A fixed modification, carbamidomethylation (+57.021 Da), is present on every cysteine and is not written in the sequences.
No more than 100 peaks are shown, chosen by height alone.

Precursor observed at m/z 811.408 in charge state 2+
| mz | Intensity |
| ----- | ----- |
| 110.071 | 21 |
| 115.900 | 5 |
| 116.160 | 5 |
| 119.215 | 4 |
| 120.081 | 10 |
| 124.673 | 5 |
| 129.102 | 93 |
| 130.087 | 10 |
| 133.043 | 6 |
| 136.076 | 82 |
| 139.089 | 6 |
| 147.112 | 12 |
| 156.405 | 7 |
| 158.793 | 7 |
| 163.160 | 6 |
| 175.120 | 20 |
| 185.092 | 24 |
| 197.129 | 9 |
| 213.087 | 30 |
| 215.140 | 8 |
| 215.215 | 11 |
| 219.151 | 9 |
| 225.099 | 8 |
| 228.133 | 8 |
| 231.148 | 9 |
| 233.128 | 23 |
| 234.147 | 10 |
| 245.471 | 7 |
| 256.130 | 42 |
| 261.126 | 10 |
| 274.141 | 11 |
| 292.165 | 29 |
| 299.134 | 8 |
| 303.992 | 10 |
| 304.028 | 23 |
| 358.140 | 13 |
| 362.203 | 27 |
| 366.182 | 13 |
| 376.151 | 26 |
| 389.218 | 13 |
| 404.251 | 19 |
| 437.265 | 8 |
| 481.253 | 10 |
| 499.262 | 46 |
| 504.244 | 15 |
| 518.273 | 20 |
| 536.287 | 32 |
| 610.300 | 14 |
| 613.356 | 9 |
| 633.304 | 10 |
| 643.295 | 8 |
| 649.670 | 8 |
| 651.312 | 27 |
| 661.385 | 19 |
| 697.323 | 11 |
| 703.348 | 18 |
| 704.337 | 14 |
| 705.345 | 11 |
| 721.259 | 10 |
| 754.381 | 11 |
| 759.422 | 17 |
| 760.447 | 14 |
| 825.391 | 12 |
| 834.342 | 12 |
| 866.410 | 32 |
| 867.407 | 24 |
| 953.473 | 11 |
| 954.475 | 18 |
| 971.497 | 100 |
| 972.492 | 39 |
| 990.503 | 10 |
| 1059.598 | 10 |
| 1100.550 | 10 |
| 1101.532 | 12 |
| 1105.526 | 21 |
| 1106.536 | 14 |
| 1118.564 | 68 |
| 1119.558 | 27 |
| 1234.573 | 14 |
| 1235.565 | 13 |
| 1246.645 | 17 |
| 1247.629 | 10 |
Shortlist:
1. DPYKFPDFIHSQK, probability 0.99
PTMs: none
Formula: C77H108N18O21
Bonds covered: 8 of 12
Source protein: Catalase (katA, A0AAI8ML34)
Protein positions: 136-148
Taxon: Helicobacter cinaedi
Precursor neutral mass: 1620.801 Da
Stretches of unproven order: D1-P2, P6-D7, F8-I9, S11-Q12
Peak annotations: [(110.07, "H immonium"), (120.08, "F immonium"), (129.10, "y1-H2O+"), (130.09, "y1-NH3+"), (136.08, "Y immonium"), (147.11, "y1+"), (185.09, "a2+"), (213.09, "b2+"), (225.10, "internal-HS"), (292.17, "internal-YK"), (358.14, "b3-H2O+"), (362.20, "y3+"), (376.15, "b3+"), (389.22, "internal-PYK"), (481.25, "y4-H2O+"), (499.26, "y4+"), (504.24, "b4+"), (536.29, "internal-PYKF"), (610.30, "internal-PDFIH"), (633.30, "b5-H2O+"), (651.31, "b5+"), (759.42, "y6+"), (953.47, "y8-H2O+"), (954.48, "y8-NH3+"), (971.50, "y8+"), (1100.55, "y9-H2O+"), (1101.53, "y9-NH3+"), (1105.53, "b9-H2O+"), (1106.54, "b9-H2O+ iso1"), (1118.56, "y9+"), (1119.56, "y9+ iso1"), (1246.65, "y10+")]

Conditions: Sample species: Helicobacter cinaedi CCUG 18818 = ATCC BAA-847. The sample: strain: ATCC BAA-847. Digestion was done with trypsin. Acquisition instrument: Q Exactive HF.